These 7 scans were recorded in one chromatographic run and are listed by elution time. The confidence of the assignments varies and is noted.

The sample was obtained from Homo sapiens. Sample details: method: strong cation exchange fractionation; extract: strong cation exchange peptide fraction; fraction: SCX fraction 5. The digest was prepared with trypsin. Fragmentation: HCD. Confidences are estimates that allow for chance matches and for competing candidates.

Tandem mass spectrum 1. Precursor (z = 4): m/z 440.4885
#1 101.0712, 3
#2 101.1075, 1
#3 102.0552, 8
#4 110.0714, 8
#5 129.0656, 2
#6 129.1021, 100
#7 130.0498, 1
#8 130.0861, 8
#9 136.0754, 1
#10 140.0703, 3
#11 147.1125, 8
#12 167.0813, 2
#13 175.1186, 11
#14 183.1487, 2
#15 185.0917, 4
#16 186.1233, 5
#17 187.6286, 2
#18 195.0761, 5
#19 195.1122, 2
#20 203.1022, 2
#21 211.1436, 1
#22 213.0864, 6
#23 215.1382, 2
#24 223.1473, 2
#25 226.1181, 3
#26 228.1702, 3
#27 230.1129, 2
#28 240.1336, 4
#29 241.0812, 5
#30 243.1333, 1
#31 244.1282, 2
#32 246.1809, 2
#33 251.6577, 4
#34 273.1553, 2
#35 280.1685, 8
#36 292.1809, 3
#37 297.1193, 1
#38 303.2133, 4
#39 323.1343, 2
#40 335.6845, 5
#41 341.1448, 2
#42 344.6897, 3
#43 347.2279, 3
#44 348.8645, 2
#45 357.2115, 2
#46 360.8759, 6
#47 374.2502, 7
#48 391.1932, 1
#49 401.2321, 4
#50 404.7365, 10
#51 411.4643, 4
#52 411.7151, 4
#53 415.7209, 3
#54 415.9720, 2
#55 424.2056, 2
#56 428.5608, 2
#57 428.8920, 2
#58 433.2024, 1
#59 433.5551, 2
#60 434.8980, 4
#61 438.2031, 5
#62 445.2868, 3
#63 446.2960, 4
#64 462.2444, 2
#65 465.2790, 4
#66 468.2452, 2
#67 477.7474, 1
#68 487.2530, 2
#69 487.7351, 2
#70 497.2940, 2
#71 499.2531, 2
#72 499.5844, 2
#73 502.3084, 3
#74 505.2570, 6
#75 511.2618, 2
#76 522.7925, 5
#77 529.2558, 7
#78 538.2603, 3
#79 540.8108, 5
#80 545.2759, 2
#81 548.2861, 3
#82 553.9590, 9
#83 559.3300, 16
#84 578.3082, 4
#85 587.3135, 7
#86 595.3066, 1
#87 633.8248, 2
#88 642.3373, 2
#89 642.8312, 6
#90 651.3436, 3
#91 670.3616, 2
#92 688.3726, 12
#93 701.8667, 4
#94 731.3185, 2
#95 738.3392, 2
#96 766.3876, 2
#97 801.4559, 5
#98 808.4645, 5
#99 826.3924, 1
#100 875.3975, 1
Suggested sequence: VKETQEDKLEGGAAKR
P(correct): 99%
Lower-ranked matches: none
Modified residues: none
Annotated peaks: {"559.3300": "y6", "688.3726": "y7", "175.1186": "y1", "553.9590": "y15+++", "102.0552": "imm. E", "280.1685": "y6++", "587.3135": "y11++", "374.2502": "y3", "642.8312": "y12-NH3++", "335.6845": "y7-H2O++", "801.4559": "y8", "522.7925": "y10++", "578.3082": "y11-H2O++", "701.8667": "y13++", "401.2321": "y8++", "303.2133": "y2", "465.2790": "y9++", "251.6577": "y5++", "502.3084": "y5", "101.0712": "imm. Q", "415.7209": "y15++++", "228.1702": "b2", "344.6897": "y7++", "445.2868": "y4", "651.3436": "y12++", "348.8645": "y10+++", "468.2452": "y13+++", "415.9720": "y15++++ iso1", "766.3876": "y14++", "642.3373": "y12-H2O++", "511.2618": "y14+++", "357.2115": "b3", "187.6286": "y3++", "487.2530": "internal KETQ", "223.1473": "y4++", "670.3616": "y7-H2O", "101.1075": "imm. K", "211.1436": "b2-NH3"}

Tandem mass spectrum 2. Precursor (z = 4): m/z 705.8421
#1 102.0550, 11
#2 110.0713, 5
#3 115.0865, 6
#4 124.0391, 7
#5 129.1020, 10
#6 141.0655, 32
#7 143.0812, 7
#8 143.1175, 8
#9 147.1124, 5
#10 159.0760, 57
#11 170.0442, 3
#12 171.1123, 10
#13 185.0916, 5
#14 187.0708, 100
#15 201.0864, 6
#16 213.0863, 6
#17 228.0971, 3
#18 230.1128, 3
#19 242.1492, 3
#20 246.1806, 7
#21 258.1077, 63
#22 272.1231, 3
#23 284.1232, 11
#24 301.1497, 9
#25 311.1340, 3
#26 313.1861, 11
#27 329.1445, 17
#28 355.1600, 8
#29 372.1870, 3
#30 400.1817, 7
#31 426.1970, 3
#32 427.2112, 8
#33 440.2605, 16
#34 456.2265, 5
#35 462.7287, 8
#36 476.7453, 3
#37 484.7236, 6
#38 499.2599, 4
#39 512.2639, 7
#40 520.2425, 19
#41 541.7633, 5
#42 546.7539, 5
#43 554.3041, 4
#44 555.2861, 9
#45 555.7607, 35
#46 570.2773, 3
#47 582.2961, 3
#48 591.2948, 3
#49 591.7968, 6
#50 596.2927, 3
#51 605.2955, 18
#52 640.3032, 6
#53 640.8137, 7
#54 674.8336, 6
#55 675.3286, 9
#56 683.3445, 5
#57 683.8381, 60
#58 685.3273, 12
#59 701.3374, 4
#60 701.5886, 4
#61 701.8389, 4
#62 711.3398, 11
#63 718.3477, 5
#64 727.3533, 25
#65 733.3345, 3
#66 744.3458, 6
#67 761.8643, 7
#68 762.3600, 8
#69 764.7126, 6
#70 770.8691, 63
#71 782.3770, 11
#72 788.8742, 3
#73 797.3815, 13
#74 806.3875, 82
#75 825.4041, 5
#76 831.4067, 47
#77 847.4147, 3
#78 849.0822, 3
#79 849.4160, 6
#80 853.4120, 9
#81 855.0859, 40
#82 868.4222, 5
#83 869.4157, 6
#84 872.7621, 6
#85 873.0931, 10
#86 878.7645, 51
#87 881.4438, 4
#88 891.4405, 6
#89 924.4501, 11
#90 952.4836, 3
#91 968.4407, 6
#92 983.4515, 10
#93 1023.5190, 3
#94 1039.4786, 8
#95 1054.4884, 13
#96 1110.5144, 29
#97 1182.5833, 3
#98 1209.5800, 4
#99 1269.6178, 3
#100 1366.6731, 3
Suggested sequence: GEAAAERPGEAAVASSPSKAN(deam)GQENGHVK
P(correct): 80%
Lower-ranked matches: GEAAAERPGEAAVASSPSKANGQEN(deam)GHVK [10%]; GEAAAERPGEAAVASSPSKANGQ(deam)ENGHVK [5%]
Annotated peaks (top candidate): {"187.0708": "b2", "806.3875": "y16++", "258.1077": "b3", "770.8691": "y15++", "683.8381": "y13++", "159.0760": "a2", "878.7645": "y27+++", "831.4067": "y25+++", "855.0859": "y26+++", "555.7607": "b12++", "1110.5144": "b12", "727.3533": "y14++", "520.2425": "b11++", "605.2955": "b13++", "329.1445": "b4", "440.2605": "y4", "797.3815": "y16-H2O++", "1054.4884": "y10", "685.3273": "b7", "102.0550": "imm. E", "313.1861": "internal PSK", "782.3770": "b8", "284.1232": "internal PGE", "129.1020": "y1-H2O", "171.1123": "internal AV", "983.4515": "y9", "301.1497": "a4", "675.3286": "b15-H2O++", "143.1175": "internal AV-CO", "762.3600": "y15-NH3++", "1039.4786": "b11", "355.1600": "internal PGEA", "761.8643": "y15-H2O++", "246.1806": "y2", "400.1817": "b5", "143.0812": "internal AA", "640.8137": "b14++", "764.7126": "y23+++", "674.8336": "y13-H2O++", "591.7968": "y11++", "115.0865": "internal AA-CO", "968.4407": "b10", "891.4405": "y18++", "201.0864": "internal EA", "484.7236": "b10++", "718.3477": "y14-H2O++", "147.1124": "y1", "185.0916": "internal SP", "546.7539": "b12-H2O++", "868.4222": "y8", "110.0713": "imm. H", "683.3445": "y6", "456.2265": "y13+++", "1209.5800": "b13", "701.5886": "prec-NH3++++", "701.8389": "prec-NH3++++ iso1", "554.3041": "y5", "701.3374": "prec-H2O++++", "596.2927": "b13-H2O++", "372.1870": "a5", "426.1970": "internal PGEAA", "1366.6731": "y13", "1269.6178": "y12", "242.1492": "internal AAV", "272.1231": "internal EAA", "847.4147": "y17-NH3++", "1182.5833": "y11", "230.1128": "a3", "311.1340": "b4-H2O"}

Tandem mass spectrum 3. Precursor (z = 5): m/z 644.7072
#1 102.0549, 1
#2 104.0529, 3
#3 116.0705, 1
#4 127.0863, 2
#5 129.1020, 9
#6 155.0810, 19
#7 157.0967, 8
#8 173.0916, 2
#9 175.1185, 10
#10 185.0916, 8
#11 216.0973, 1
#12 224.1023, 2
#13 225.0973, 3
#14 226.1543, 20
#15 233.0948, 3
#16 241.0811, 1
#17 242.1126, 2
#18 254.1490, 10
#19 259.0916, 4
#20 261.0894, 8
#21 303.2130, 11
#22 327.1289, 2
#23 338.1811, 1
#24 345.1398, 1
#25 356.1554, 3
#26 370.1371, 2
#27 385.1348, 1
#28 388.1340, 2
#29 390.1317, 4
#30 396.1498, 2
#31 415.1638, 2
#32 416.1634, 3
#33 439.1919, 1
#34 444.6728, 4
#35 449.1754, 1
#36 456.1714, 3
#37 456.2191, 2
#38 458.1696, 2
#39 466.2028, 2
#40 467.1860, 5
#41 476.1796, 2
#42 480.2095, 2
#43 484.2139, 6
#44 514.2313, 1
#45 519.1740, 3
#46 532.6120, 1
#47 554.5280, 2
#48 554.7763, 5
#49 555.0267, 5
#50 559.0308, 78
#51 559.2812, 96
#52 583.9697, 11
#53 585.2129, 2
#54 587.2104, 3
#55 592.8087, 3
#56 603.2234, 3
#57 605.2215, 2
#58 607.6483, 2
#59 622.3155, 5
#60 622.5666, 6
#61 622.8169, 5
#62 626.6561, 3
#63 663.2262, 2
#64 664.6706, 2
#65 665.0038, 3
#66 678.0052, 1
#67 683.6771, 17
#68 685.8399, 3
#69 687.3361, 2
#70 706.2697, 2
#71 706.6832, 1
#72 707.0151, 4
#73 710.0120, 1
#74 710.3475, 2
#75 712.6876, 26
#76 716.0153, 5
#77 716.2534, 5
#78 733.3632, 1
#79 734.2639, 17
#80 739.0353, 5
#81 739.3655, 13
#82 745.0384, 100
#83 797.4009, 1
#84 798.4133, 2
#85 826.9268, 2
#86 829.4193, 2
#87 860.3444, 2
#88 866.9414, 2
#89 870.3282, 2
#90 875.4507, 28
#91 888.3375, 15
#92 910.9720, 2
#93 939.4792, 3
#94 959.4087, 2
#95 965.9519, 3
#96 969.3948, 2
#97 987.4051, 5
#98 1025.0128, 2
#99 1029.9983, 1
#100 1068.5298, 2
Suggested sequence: MEEESGAPGVPSGNGAPGPKGEGERPAQNEKR
P(correct): 99%
Lower-ranked matches: none
Modified residues: none
Annotated peaks: {"745.0384": "y22+++", "875.4507": "y16++", "712.6876": "y21+++", "226.1543": "internal PK", "155.0810": "internal PG", "683.6771": "y20+++", "734.2639": "b7", "888.3375": "b9", "303.2130": "y2", "583.9697": "y16+++", "175.1185": "y1", "254.1490": "internal PGV", "129.1020": "internal GV-CO", "185.0916": "internal PS", "157.0967": "internal GV", "261.0894": "b2", "484.2139": "internal PSGNGA", "716.2534": "b7-H2O", "987.4051": "b10", "390.1317": "b3", "259.0916": "internal EE", "665.0038": "y19+++ iso1", "104.0529": "imm. M", "233.0948": "a2", "685.8399": "y12++", "626.6561": "y18+++", "592.8087": "y10++", "356.1554": "internal PSGN", "939.4792": "y18++", "519.1740": "b4", "1025.0128": "y20++", "870.3282": "b9-H2O", "664.6706": "y19+++", "829.4193": "y25+++", "127.0863": "internal PG-CO", "663.2262": "b6", "388.1340": "internal EEE", "224.1023": "internal PSG-H2O", "706.2697": "a7", "866.9414": "y16-NH3++", "1068.5298": "y21++", "959.4087": "a10", "242.1126": "internal PSG", "969.3948": "b10-H2O", "826.9268": "y15++", "607.6483": "y17+++", "910.9720": "y17++", "798.4133": "y14++", "860.3444": "a9", "216.0973": "internal SGA", "345.1398": "internal ESGA", "102.0549": "imm. E", "532.6120": "y14+++", "241.0811": "internal EE-H2O"}

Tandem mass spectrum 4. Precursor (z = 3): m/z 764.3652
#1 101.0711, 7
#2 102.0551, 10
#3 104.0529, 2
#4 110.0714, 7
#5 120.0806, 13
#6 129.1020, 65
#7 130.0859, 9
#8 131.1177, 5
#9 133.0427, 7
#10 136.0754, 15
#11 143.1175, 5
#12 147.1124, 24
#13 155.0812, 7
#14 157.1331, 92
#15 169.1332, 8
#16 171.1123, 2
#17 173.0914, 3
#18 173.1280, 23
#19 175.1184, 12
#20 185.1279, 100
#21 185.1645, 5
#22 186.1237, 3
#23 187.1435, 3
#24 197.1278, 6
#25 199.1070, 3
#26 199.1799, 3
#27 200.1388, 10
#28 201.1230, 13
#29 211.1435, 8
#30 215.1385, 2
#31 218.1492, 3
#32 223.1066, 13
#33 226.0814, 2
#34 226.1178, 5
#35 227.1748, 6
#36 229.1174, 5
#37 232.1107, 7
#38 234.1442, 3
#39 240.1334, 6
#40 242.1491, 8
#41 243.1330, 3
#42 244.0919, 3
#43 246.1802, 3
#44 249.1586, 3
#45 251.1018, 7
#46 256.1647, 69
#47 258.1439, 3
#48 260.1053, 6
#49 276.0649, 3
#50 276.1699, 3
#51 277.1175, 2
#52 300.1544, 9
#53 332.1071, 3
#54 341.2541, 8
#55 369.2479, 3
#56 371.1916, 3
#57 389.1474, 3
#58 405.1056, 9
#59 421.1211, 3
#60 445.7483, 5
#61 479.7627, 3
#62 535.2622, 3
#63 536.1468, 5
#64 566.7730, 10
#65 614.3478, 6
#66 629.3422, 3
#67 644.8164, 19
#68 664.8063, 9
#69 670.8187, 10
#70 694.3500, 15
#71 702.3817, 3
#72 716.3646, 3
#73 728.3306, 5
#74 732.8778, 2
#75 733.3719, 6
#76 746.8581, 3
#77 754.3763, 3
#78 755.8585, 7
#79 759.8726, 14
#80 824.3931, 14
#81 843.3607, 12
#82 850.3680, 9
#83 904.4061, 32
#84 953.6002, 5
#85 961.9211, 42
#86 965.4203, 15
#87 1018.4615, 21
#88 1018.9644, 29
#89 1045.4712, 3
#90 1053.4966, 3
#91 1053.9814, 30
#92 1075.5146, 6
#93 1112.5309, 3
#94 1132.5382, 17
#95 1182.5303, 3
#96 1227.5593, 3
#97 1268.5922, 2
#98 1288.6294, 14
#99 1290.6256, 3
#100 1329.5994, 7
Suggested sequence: ALALDC(cam)EMVGVGPKGEESMAAR
P(correct): 99%
Lower-ranked matches: none
Modified residues: carbamidomethylation on C6
Annotated peaks: {"185.1279": "b2", "157.1331": "a2", "256.1647": "b3", "961.9211": "y18++", "1053.9814": "y20++", "1018.9644": "y19++ iso1", "1018.4615": "y19++", "644.8164": "y13++", "1132.5382": "y11", "694.3500": "y14++", "1288.6294": "y13", "759.8726": "y15++", "824.3931": "y16++", "201.1230": "internal LD-CO", "175.1184": "y1", "566.7730": "y11++", "102.0551": "imm. E", "850.3680": "y8", "300.1544": "internal ALD", "405.1056": "internal DC(cam)E", "341.2541": "a4", "155.0812": "internal GP", "133.0427": "imm. C(cam)", "1075.5146": "y10", "229.1174": "internal LD", "536.1468": "internal DC(cam)EM", "389.1474": "internal LDC(cam)", "276.0649": "internal DC(cam)", "369.2479": "b4", "1045.4712": "y20-NH3++", "421.1211": "internal C(cam)EM", "535.2622": "y5", "186.1237": "internal KG", "104.0529": "imm. M"}

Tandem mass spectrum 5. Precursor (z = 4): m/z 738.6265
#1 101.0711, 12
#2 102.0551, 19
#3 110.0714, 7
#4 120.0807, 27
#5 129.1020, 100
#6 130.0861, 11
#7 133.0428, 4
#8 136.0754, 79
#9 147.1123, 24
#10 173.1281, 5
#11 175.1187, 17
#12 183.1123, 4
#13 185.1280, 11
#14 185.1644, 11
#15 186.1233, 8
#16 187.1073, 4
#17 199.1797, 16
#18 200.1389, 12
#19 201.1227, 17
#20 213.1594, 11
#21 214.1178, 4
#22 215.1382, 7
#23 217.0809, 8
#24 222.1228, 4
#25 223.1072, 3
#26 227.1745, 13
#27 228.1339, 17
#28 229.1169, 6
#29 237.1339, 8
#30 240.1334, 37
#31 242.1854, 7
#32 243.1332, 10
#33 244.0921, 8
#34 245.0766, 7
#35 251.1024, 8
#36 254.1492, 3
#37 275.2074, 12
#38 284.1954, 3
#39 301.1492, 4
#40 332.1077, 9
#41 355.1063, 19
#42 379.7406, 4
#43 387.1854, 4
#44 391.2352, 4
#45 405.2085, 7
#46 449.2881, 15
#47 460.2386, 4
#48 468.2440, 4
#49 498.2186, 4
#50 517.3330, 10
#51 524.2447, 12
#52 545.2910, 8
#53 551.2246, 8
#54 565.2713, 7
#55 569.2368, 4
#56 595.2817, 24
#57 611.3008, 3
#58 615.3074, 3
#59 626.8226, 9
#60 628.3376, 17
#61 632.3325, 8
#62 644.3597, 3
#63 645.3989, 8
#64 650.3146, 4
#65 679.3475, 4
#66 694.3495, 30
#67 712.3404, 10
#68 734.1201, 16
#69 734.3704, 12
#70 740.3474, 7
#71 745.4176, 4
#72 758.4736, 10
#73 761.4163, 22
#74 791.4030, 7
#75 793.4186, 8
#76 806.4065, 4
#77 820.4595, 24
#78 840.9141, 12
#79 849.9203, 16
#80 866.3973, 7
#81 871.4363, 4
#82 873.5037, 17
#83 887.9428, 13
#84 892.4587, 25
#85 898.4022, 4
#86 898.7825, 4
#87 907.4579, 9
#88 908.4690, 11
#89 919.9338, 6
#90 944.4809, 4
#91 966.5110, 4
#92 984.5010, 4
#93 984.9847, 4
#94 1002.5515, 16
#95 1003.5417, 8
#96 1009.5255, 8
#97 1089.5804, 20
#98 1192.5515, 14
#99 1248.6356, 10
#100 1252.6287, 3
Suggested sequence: EKEELELLKEDVQDYSEDLQEIKK as its M+1 isotope
P(correct): 90%
Lower-ranked matches: none
Modified residues: none
Annotated peaks: {"129.1020": "y1-H2O", "136.0754": "imm. Y", "240.1334": "b2-H2O", "147.1123": "y1", "1089.5804": "y9", "102.0551": "a1", "873.5037": "y7", "849.9203": "b14++", "1002.5515": "y8", "734.1201": "prec-NH3++++", "840.9141": "b14-H2O++", "734.3704": "prec-NH3++++ iso1", "101.0711": "imm. Q", "275.2074": "y2", "130.0861": "y1-NH3", "517.3330": "y4", "758.4736": "y6", "626.8226": "y10++", "332.1077": "internal SED", "645.3989": "y5", "545.2910": "y9++", "740.3474": "b6-H2O", "919.9338": "y15++", "498.2186": "b4-H2O", "387.1854": "b3", "871.4363": "b7", "966.5110": "b8-H2O", "650.3146": "b16+++", "379.7406": "y6++", "611.3008": "b5-H2O", "1252.6287": "y10"}

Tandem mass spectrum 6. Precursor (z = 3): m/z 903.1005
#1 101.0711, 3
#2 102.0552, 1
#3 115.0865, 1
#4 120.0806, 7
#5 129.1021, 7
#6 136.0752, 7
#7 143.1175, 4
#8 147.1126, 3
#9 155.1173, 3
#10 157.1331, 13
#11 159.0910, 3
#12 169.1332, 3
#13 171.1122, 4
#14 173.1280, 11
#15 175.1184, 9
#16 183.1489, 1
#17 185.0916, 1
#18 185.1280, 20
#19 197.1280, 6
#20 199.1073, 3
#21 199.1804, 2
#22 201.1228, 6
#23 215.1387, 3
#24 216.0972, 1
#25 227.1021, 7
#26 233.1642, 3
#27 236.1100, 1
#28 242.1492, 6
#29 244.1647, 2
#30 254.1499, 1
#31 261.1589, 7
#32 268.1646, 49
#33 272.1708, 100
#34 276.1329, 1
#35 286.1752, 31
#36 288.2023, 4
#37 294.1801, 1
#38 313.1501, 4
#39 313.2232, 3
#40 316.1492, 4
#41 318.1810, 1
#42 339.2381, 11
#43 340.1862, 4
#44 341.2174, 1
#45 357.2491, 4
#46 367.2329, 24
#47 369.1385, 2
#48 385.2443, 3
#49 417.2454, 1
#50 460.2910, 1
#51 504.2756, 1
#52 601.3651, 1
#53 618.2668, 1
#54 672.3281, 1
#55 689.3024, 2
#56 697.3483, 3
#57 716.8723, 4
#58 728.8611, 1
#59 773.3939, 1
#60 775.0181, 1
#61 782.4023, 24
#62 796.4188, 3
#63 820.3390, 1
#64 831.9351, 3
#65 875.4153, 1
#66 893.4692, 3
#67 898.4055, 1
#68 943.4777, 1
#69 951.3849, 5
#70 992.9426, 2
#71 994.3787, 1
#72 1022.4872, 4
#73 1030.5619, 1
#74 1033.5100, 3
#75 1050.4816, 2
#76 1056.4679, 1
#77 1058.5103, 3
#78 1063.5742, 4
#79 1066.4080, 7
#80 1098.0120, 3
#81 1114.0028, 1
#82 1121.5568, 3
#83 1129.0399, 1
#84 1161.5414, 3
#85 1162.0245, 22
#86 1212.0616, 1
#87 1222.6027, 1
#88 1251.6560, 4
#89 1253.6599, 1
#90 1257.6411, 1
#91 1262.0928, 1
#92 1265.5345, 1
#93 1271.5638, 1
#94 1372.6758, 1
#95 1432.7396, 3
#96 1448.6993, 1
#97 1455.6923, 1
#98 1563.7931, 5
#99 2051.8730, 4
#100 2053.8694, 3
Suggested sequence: ALTVPELTQQVFDAKN(deam)MMAAC(cam)DPR
P(correct): 90%
Lower-ranked matches: none
Modified residues: deamidation on N16 and carbamidomethylation on C21
Annotated peaks: {"272.1708": "y2", "268.1646": "b3-H2O", "286.1752": "b3", "367.2329": "b4-H2O", "1162.0245": "y20++", "185.1280": "b2", "157.1331": "a2", "173.1280": "internal TV-CO", "175.1184": "y1", "227.1021": "internal PE", "1066.4080": "y9", "120.0806": "imm. F", "201.1228": "internal TV", "197.1280": "internal VP", "951.3849": "y8", "357.2491": "a4", "1063.5742": "b10-H2O", "340.1862": "internal PEL", "697.3483": "internal PELTQQ", "101.0711": "imm. Q", "385.2443": "b4", "215.1387": "internal LT", "199.1073": "internal PE-CO", "169.1332": "internal VP-CO", "689.3024": "y6", "820.3390": "y7", "618.2668": "y5", "1265.5345": "y11", "1262.0928": "y22++", "102.0552": "imm. E"}

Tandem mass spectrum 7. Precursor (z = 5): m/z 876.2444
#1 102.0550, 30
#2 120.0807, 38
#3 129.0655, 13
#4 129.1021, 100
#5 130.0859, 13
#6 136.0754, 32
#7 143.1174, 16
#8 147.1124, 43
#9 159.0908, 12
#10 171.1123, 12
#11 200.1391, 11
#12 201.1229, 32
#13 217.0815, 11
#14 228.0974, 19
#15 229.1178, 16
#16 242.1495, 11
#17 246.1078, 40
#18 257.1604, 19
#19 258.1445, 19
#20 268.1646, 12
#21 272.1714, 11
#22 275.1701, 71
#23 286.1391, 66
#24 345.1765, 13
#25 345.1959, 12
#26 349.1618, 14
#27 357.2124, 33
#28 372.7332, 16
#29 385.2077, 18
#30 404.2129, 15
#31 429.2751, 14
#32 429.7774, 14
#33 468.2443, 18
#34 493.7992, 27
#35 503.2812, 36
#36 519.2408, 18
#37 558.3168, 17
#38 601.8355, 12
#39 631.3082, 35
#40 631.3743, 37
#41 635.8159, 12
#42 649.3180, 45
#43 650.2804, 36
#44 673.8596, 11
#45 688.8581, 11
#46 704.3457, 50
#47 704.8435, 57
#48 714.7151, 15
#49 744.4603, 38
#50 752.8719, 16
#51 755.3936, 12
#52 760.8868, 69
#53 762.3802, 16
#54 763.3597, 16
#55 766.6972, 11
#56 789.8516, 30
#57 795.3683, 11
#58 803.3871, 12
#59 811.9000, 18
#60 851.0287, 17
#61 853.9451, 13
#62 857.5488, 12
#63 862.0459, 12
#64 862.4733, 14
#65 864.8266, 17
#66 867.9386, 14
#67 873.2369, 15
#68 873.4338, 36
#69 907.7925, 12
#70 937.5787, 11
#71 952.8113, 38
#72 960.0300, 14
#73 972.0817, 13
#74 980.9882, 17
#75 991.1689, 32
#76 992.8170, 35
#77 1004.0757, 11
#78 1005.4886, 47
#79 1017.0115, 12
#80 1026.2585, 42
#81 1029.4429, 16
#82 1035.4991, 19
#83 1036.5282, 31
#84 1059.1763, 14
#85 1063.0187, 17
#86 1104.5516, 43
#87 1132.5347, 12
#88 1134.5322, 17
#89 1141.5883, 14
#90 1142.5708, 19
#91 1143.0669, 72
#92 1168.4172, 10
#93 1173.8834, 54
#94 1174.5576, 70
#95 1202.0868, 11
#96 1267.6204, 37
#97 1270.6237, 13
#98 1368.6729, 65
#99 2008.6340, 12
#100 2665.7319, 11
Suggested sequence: KGEKEQQEAIEHIDEVQNEIDRLNEQASEEILKVEQK as its M+1 isotope
P(correct): 90%
Lower-ranked matches: none
Modified residues: none
Annotated peaks: {"129.1021": "y1-H2O", "275.1701": "y2", "760.8868": "b13++", "704.8435": "b12++ iso1", "1173.8834": "b30+++", "704.3457": "b12++", "147.1124": "y1", "744.4603": "y6", "952.8113": "y24+++", "631.3743": "y5", "503.2812": "y4", "357.2124": "internal KVE", "102.0550": "imm. E", "493.7992": "y8++", "257.1604": "y2-H2O", "258.1445": "y2-NH3", "558.3168": "y9++", "372.7332": "y6++", "714.7151": "y18+++", "404.2129": "y3", "1141.5883": "b10", "429.7774": "y7++ iso1", "429.2751": "y7++", "130.0859": "y1-NH3", "1270.6237": "b11", "635.8159": "b11++", "601.8355": "y10++", "857.5488": "y7"}